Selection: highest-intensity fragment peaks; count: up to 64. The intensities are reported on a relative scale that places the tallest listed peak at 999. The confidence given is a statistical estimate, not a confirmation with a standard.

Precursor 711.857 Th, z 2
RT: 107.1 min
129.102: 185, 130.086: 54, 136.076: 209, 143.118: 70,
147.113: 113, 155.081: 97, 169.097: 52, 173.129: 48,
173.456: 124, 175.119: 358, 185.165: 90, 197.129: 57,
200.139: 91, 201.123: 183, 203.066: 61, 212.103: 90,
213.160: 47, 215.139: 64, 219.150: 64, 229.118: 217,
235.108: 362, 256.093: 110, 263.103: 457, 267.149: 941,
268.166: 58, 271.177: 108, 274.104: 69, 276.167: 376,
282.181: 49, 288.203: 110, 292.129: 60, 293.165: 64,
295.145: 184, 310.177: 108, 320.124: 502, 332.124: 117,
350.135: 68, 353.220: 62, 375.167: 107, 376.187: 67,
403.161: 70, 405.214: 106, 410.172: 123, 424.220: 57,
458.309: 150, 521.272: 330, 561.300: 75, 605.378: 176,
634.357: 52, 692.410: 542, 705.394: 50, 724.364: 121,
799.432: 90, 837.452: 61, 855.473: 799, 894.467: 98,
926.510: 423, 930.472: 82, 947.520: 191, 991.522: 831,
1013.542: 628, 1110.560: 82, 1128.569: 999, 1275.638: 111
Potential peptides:
1. FFDSAYSFGIIR (99%)
Modifications: none; Share of listed intensity explained: 59%; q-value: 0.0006; Protein's organism: Fusobacterium nucleatum; Measured neutral mass: 1421.699 Da; Order not fixed by the main ion series: G9-I10
Peak identities: 136.076 [Y immonium], 175.119 [y1], 203.066 [internal DS], 235.108 [internal AY], 256.093 [internal DSA-H2O], 263.103 [internal FD], 267.149 [a2], 271.177 [y2-NH3], 274.104 [internal DSA], 288.203 [y2], 292.129 [internal SFG], 295.145 [b2], 332.124 [internal FDS-H2O], 350.135 [internal FDS], 405.214 [internal SFGI], 410.172 [b3], 458.309 [y4], 605.378 [y5], 692.410 [y6], 855.473 [y7], 926.510 [y8], 1013.542 [y9], 1110.560 [y10-H2O], 1128.569 [y10], 1275.638 [y11]

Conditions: The sample material stems from Fusobacterium nucleatum subsp. nucleatum ATCC 23726. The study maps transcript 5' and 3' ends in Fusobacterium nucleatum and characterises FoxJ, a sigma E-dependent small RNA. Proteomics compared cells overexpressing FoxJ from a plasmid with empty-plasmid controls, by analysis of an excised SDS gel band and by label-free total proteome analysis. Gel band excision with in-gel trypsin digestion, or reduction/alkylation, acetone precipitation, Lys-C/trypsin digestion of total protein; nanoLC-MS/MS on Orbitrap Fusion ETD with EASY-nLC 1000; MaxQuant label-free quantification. The digest was prepared with trypsin. Which instrument and fragmentation? Orbitrap Fusion and HCD.